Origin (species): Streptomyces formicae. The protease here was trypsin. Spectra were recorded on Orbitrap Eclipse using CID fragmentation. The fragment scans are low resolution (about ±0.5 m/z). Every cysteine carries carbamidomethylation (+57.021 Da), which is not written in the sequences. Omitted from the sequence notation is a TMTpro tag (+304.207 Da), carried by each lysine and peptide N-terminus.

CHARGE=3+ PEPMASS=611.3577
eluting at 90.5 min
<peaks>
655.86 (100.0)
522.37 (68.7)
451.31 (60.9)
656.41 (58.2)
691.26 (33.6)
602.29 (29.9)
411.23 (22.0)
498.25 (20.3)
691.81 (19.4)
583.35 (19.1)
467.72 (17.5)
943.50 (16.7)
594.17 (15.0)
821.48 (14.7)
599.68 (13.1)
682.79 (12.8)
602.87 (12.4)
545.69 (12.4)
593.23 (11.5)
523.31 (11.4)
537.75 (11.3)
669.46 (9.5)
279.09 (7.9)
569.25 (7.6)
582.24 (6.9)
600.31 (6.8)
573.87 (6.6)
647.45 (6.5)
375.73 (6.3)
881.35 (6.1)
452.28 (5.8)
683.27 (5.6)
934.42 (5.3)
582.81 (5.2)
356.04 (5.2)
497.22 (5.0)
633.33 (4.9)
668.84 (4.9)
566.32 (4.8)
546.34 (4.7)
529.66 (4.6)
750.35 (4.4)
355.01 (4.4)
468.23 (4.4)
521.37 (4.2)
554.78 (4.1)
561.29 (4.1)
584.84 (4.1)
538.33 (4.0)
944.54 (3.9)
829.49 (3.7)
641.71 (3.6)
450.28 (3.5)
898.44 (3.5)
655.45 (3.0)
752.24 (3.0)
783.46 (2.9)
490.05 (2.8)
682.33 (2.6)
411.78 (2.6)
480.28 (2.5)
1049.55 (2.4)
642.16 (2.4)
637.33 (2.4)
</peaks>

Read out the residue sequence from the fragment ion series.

Since the precursor at m/z 611.3577 has charge 3+, its neutral mass is 1831.051 Da.

Starting from water plus a proton (19.018), the y series reads from the C-terminus:
y1 451.31: +432.29 = K(+304.21)
y2 522.37: +71.06 = A
y3 669.46: +147.09 = F
y4 783.46: +114.00 = N
y5 898.44: +114.98 = D
Final y -> MH+: 933.62 = an unresolved gap

b series (read from the N-terminus; start 1.007, a proton):
b(n) 637.33: +636.32 = an unresolved gap
b(n) 750.35: +113.02 = L/I
b(n) 821.48: +71.13 = A
b(n) 934.42: +112.94 = L/I
b(n) 1049.55: +115.13 = D

These steps get as far as [636.32]LALDNFAK, leaving the gaps open. L is written for L/I.

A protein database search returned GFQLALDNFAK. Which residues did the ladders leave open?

Gap 636.32 -> [TMTpro]-GFQ (636.356)
The whole peptide comes to 1831.049 Da, against 1831.051 measured.

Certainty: secure, 99%
Assigned peaks: b5(2+) 411.23, y1 451.31, y1 iso1 452.28, b6(2+) 467.72, y2 522.37, y2 iso1 523.31, b3 637.33, b9(2+) 655.86, y3 669.46, b10(2+) 691.26, b4 750.35, y4 783.46, b5 821.48, y5 898.44, b6 934.42, b7 1049.55